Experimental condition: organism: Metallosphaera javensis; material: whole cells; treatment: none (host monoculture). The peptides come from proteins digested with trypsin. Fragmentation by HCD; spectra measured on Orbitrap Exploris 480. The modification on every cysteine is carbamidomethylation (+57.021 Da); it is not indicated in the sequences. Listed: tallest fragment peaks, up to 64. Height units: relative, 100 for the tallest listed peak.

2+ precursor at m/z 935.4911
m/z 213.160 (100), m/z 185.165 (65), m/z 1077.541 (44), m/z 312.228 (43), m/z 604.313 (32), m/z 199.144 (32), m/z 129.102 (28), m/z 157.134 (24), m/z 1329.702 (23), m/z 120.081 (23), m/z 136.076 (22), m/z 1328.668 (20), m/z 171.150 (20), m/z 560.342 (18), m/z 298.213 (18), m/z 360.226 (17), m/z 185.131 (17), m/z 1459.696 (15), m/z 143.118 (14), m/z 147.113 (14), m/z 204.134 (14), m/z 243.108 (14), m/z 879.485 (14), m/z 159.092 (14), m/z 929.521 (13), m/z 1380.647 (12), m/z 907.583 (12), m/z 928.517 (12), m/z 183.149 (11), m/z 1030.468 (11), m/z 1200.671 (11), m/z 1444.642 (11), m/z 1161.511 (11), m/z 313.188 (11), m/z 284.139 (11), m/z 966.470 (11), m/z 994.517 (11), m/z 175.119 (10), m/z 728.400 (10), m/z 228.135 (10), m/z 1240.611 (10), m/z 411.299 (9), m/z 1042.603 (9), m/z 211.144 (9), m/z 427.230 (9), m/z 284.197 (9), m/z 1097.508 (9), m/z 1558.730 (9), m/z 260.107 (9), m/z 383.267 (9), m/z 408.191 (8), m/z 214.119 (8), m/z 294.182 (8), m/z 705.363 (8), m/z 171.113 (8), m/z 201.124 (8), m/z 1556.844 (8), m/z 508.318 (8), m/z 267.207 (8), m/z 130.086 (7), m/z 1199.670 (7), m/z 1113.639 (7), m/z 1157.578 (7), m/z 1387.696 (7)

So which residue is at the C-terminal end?
K, lysine.

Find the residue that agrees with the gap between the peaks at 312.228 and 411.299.
Measured gap 99.071 versus residue mass 99.068: a match to valine (V).

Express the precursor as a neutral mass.
The value is 1868.968 Da, the product of (m/z − 1.00728) and 2.

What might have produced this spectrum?
1) VLVVMGNYDGYVSIGVGK, probability 99%

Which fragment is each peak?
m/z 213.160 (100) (b2), m/z 185.165 (65) (a2), m/z 1077.541 (44) (?), m/z 312.228 (43) (b3), m/z 604.313 (32) (?), m/z 199.144 (32) (?), m/z 129.102 (28) (y1-H2O), m/z 157.134 (24) (?), m/z 1329.702 (23) (?), m/z 120.081 (23) (?), m/z 136.076 (22) (imm. Y), m/z 1328.668 (20) (y13), m/z 171.150 (20) (?), m/z 560.342 (18) (y6), m/z 298.213 (18) (?), m/z 360.226 (17) (y4), m/z 185.131 (17) (?), m/z 1459.696 (15) (y14), m/z 143.118 (14) (?), m/z 147.113 (14) (y1), m/z 204.134 (14) (y2), m/z 243.108 (14) (?), m/z 879.485 (14) (y9), m/z 159.092 (14) (?), m/z 929.521 (13) (?), m/z 1380.647 (12) (b13-NH3), m/z 907.583 (12) (?), m/z 928.517 (12) (?), m/z 183.149 (11) (?), m/z 1030.468 (11) (?), m/z 1200.671 (11) (?), m/z 1444.642 (11) (?), m/z 1161.511 (11) (?), m/z 313.188 (11) (?), m/z 284.139 (11) (?), m/z 966.470 (11) (?), m/z 994.517 (11) (y10), m/z 175.119 (10) (?), m/z 728.400 (10) (?), m/z 228.135 (10) (?), m/z 1240.611 (10) (?), m/z 411.299 (9) (b4), m/z 1042.603 (9) (?), m/z 211.144 (9) (?), m/z 427.230 (9) (?), m/z 284.197 (9) (?), m/z 1097.508 (9) (?), m/z 1558.730 (9) (y15), m/z 260.107 (9) (?), m/z 383.267 (9) (?), m/z 408.191 (8) (?), m/z 214.119 (8) (internal GVG), m/z 294.182 (8) (?), m/z 705.363 (8) (?), m/z 171.113 (8) (?), m/z 201.124 (8) (?), m/z 1556.844 (8) (?), m/z 508.318 (8) (?), m/z 267.207 (8) (?), m/z 130.086 (7) (y1-NH3), m/z 1199.670 (7) (?), m/z 1113.639 (7) (?), m/z 1157.578 (7) (y11), m/z 1387.696 (7) (?)

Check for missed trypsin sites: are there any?
Missed cleavages: none.

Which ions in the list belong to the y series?
y1, y2, y4, y6, y9, y10, y11, y13, y14 and y15.

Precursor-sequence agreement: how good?
Against the calculated m/z of 935.4926, the error is -1.6 ppm.